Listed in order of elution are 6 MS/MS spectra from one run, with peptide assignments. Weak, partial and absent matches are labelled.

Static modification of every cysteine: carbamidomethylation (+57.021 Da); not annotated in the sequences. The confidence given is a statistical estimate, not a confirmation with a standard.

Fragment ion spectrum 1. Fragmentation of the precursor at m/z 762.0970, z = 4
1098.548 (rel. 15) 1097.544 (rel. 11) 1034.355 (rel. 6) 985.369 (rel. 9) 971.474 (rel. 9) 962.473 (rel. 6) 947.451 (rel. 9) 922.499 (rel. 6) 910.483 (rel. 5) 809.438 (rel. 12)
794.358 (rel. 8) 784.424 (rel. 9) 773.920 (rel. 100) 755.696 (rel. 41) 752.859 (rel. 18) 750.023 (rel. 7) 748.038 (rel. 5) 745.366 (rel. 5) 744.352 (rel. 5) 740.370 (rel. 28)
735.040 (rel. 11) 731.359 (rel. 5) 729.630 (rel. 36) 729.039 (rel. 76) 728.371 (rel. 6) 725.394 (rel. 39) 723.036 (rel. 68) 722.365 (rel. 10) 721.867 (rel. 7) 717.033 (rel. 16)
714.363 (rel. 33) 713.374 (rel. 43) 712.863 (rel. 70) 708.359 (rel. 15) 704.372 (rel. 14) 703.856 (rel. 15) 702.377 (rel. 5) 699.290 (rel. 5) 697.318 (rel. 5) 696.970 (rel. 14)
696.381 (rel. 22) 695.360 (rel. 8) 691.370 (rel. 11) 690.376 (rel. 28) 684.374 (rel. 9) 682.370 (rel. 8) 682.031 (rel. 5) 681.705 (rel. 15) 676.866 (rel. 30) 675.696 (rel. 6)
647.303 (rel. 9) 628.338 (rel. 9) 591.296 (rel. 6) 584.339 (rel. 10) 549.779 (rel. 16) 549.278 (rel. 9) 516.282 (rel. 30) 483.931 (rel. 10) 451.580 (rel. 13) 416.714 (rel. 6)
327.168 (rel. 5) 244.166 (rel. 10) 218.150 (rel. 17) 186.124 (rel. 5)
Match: QRS[Phospho]HSGTS[Phospho]PDNTAPPPPPPRPQPSHSR, probability 20% / QRSHS[Phospho]GTS[Phospho]PDNTAPPPPPPRPQPSHSR, probability 15% / QRS[Phospho]HS[Phospho]GTSPDNTAPPPPPPRPQPSHSR, probability 5% / QRSHSGT[Phospho]S[Phospho]PDNTAPPPPPPRPQPSHSR, probability 5%
Positional isomers that this scan does not fully resolve.
Assignments, taking the likeliest candidate: y14^2 = 773.920 | y13^2 = 725.394 | y12^2 = 676.866 | y14^3 = 516.282 | y12^3 = 451.580 | y15^2 = 809.438 | y13^3 = 483.931 | y11^2 = 628.338

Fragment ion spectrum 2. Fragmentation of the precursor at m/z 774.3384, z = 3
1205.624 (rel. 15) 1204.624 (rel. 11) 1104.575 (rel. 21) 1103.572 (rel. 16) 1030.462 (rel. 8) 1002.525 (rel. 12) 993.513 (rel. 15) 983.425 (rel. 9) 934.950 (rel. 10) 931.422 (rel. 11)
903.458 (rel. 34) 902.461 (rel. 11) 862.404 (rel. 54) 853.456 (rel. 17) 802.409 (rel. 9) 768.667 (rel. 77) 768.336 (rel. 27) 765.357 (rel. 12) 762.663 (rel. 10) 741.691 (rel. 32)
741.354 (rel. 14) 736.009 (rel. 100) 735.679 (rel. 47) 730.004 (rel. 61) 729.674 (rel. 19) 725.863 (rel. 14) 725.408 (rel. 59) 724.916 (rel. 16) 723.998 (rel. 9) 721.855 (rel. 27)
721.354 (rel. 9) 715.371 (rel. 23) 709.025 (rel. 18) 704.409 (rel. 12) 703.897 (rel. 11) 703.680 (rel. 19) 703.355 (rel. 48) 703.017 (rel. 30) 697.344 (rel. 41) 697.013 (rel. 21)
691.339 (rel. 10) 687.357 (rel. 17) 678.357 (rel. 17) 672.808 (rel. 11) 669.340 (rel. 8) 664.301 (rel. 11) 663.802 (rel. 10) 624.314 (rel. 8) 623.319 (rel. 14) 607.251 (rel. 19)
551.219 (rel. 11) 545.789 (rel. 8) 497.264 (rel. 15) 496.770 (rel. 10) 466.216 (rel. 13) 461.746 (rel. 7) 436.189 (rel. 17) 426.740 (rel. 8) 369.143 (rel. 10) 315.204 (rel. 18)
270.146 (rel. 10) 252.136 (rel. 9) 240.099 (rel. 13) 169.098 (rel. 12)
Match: QQEVTRKS[Phospho]APSS[Phospho]PTLDCEK, probability 55% / QQEVTRKSAPS[Phospho]S[Phospho]PTLDCEK, probability 20% / QQEVT[Phospho]RKSAPSS[Phospho]PTLDCEK, probability 10%
Positional isomers that this scan does not fully resolve.
Assignments, taking the likeliest candidate: parent-NH3^3 = 768.667 | y7 = 862.404 | parent-H3PO4^3 = 741.691 | parent-H2O^3 = 768.336 | y10^2 = 607.251 | b7-NH3 = 853.456 | y3 = 436.189 | b2-NH3 = 240.099 | y8-H3PO4^2 = 466.216 | y6 = 765.357 | y8-H3PO4 = 931.422 | y4 = 551.219 | y5 = 664.301 | b3-NH3 = 369.143 | b7-H2O^2 = 426.740

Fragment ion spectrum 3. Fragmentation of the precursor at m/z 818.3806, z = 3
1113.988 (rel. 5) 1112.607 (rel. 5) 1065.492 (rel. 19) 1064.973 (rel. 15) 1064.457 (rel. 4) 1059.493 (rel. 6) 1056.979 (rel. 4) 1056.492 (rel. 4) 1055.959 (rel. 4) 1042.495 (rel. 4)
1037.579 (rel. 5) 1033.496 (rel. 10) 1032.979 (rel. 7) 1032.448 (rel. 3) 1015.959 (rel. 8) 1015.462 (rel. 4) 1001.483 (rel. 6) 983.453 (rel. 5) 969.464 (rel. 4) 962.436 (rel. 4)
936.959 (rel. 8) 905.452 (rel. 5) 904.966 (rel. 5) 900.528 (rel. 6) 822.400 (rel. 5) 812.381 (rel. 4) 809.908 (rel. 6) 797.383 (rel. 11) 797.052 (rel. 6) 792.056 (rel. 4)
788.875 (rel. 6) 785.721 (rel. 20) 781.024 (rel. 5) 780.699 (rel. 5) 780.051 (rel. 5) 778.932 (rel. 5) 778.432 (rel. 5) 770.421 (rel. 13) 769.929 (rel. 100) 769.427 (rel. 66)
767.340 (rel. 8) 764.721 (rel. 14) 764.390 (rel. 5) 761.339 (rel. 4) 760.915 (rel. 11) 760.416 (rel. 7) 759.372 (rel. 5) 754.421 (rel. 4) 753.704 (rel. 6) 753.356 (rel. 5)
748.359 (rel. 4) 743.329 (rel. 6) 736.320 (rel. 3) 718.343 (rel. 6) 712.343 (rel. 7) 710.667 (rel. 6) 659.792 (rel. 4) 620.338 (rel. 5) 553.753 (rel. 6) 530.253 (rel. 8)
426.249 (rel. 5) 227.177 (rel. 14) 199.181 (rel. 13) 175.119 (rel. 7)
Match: ILVSSSRPQS[Phospho]PDHM[Oxidation]SDASISSR, probability 50% / ILVS[Phospho]SSRPQSPDHM[Oxidation]SDASISSR, probability 15% / ILVSS[Phospho]SRPQSPDHM[Oxidation]SDASISSR, probability 15% / ILVSSS[Phospho]RPQSPDHM[Oxidation]SDASISSR, probability 10%
Positional isomers that this scan does not fully resolve.
Assignments, taking the likeliest candidate: parent-H3PO4^3 = 785.721 | b2 = 227.177 | a2 = 199.181 | parent-CH4SO^3 iso1 = 797.383 | y19-H3PO4^2 iso1 = 1015.959 | y1 = 175.119 | y10^2 = 553.753 | y7-NH3 = 718.343 | parent-CH4SO^3 = 797.052 | b10-H3PO4 = 1037.579 | y20^2 = 1113.988 | y6 = 620.338 | y8 = 822.400 | y19^2 = 1064.457 | y12^2 = 659.792 | y10-CH4SO = 1042.495 | parent-H2O^3 = 812.381 | y19-H3PO4^2 = 1015.462 | y19-CH4SO^2 = 1032.448

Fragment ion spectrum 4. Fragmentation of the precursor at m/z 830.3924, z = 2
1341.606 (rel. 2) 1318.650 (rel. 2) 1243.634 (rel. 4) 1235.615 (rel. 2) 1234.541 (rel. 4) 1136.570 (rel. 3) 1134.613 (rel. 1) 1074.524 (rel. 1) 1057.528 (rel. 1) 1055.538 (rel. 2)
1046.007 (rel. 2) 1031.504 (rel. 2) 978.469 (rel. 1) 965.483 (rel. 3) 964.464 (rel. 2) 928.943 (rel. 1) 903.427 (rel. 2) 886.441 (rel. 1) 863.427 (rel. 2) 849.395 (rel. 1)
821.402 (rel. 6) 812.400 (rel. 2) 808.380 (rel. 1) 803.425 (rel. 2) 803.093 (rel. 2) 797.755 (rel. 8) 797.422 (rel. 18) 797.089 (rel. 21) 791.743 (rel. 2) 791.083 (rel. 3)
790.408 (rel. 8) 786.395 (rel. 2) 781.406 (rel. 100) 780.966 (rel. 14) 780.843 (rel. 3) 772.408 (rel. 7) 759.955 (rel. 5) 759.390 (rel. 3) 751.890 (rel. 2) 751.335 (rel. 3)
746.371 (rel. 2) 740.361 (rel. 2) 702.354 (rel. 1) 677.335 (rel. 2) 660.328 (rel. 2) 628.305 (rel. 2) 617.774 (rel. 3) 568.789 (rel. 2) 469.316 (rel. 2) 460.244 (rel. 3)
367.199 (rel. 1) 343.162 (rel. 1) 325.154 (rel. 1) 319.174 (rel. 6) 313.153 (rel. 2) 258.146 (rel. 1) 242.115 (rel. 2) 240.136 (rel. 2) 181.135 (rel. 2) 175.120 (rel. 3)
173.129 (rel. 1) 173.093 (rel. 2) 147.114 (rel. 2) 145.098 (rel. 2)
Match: S[Phospho]RTASLTSAASIDGSR, probability 60% / SRT[Phospho]ASLTSAASIDGSR, probability 15% / SRTAS[Phospho]LTSAASIDGSR, probability 10%
Positional isomers that this scan does not fully resolve.
Assignments, taking the likeliest candidate: parent-H3PO4^2 = 781.406 | y3 = 319.174 | b13-H3PO4 = 1243.634 | y1 = 175.120 | internal TA-CO = 145.098 | y13 = 1235.615 | internal TA = 173.093 | y10 = 964.464 | b13 = 1341.606 | b8-H3PO4 = 786.395 | y14-NH3^2 = 660.328 | y9 = 863.427 | y14-H2O = 1318.650

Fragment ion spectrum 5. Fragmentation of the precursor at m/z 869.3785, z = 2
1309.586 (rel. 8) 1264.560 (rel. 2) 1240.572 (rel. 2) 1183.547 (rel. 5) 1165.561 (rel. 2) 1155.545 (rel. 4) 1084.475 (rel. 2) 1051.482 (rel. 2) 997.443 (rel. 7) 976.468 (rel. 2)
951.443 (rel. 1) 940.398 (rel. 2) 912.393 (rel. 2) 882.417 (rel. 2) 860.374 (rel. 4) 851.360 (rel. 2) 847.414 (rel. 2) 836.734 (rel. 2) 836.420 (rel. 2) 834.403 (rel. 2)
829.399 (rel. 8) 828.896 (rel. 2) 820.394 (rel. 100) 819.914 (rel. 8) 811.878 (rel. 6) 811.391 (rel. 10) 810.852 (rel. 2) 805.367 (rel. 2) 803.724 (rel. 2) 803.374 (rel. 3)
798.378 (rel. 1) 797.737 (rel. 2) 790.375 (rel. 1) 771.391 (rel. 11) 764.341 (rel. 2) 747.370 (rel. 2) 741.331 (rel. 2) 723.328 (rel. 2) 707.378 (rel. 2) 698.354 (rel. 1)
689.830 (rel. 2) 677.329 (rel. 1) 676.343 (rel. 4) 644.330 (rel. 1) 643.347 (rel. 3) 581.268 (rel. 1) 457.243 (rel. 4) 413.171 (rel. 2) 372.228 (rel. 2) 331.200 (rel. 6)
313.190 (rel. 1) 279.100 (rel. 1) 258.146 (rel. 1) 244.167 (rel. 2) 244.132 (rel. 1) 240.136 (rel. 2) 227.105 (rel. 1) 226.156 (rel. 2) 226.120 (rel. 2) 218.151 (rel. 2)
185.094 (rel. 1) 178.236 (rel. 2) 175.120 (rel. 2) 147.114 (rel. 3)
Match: RAETFGGYDSVGS[Phospho]PSK, probability 90%
PTMs: phosphorylation on S13
Theoretical neutral mass: 1736.7407 Da
Cleavages seen: 7 of 15
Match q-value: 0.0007
Assignments: parent-H3PO4^2 = 820.394 | b13-H3PO4 = 1309.586 | b9 = 997.443 | y3 = 331.200 | b11 = 1183.547 | y5-H3PO4 = 457.243 | parent-H2O^2 = 860.374 | a11 = 1155.545 | y7-H3PO4 = 643.347 | y1 = 147.114 | b10 = 1084.475 | b12 = 1240.572 | b8 = 882.417 | internal SVG-H2O = 226.120 | y3-H2O = 313.190 | internal PS = 185.094 | internal SVG = 244.132 | internal YD = 279.100

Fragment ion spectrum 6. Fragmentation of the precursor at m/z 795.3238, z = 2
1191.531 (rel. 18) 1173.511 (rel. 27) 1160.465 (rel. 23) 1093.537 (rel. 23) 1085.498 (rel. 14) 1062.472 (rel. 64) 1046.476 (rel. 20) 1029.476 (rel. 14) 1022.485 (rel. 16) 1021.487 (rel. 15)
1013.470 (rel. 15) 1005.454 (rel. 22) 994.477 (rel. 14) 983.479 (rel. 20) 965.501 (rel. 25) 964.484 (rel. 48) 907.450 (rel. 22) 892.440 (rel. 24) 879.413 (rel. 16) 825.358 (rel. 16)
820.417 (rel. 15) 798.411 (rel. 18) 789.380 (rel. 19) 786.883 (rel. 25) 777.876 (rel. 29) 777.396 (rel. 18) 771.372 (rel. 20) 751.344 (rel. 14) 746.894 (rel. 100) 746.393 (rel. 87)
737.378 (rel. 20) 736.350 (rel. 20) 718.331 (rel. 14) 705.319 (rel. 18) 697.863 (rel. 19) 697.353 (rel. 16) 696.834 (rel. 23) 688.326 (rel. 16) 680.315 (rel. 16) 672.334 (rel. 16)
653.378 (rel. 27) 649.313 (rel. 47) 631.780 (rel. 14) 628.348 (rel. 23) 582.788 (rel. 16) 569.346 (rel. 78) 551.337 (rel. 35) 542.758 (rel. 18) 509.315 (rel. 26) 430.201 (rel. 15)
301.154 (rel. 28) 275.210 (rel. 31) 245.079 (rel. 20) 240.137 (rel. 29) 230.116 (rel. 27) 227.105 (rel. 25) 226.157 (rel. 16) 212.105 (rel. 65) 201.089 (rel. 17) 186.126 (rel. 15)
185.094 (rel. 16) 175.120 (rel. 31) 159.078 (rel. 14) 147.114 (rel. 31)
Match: ASAAEGSEAS[Phospho]PPS[Phospho]LR, probability 75% / ASAAEGS[Phospho]EAS[Phospho]PPSLR, probability 15% / ASAAEGS[Phospho]EASPPS[Phospho]LR, probability 5%
Positional isomers that this scan does not fully resolve.
Assignments, taking the likeliest candidate: b3-H2O = 212.105 | y10-H3PO4 = 1062.472 | y5 = 649.313 | y5-H3PO4 = 551.337 | y1 = 175.120 | b4 = 301.154 | b3 = 230.116 | y9-H3PO4 = 1005.454 | y7-H3PO4 = 789.380 | b5 = 430.201 | y6-H3PO4 = 718.331 | b2 = 159.078 | y12-H3PO4^2 = 631.780

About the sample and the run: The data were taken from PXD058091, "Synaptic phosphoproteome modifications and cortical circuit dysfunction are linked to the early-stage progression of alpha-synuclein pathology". Sample origin: Mus musculus. Sample conditions: strain: C57; material: sensorimotor cortex homogenate; treatment: alpha-synuclein preformed fibrils; time: 3 months post-injection; extract: phosphopeptide enrichment (PolyMAC). The digestion used trypsin. Which instrument and fragmentation? Orbitrap Fusion Lumos and HCD.